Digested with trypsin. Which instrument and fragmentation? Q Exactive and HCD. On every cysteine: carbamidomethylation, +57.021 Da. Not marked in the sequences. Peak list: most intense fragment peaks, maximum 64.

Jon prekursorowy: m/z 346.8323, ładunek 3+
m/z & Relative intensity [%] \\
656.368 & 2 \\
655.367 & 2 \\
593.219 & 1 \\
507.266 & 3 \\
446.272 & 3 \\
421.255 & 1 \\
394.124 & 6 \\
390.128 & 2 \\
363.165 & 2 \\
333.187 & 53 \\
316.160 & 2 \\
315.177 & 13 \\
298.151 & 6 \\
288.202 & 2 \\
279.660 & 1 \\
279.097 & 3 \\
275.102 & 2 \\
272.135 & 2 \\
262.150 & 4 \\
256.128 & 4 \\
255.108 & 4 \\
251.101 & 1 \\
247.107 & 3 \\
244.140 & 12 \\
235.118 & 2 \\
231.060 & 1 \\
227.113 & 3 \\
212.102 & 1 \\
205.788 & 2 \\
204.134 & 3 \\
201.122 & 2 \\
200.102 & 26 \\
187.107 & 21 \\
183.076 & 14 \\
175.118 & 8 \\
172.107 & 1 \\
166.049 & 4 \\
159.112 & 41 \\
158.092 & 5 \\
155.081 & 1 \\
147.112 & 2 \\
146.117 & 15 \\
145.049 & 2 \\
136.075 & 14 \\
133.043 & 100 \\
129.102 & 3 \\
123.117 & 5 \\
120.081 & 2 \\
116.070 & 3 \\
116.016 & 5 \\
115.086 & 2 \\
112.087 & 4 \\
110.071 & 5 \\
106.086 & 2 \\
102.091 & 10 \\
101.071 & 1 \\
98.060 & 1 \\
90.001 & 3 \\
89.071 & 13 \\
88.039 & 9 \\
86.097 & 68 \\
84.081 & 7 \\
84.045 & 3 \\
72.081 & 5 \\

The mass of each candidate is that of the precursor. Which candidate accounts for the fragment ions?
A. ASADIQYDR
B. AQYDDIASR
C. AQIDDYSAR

Choose B, AQYDDIASR. The b and y ion matches total 1 for A, 7 for B and 3 for C.

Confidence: 99%
Fragment matches: [(84.05, "imm. Q-NH3"), (86.10, "imm. L/I"), (88.04, "imm. D"), (101.07, "imm. Q"), (112.09, "imm. R-NH3"), (136.08, "imm. Y"), (158.09, "y1-NH3"), (172.11, "a2"), (175.12, "y1"), (183.08, "b2-NH3"), (200.10, "b2"), (231.06, "int DD"), (244.14, "y2-H2O"), (251.10, "int YD-CO"), (262.15, "y2"), (279.10, "int YD"), (315.18, "y3-H2O"), (316.16, "y3-NH3"), (333.19, "y3"), (363.17, "b3"), (394.12, "int YDD"), (446.27, "y4"), (593.22, "b5")]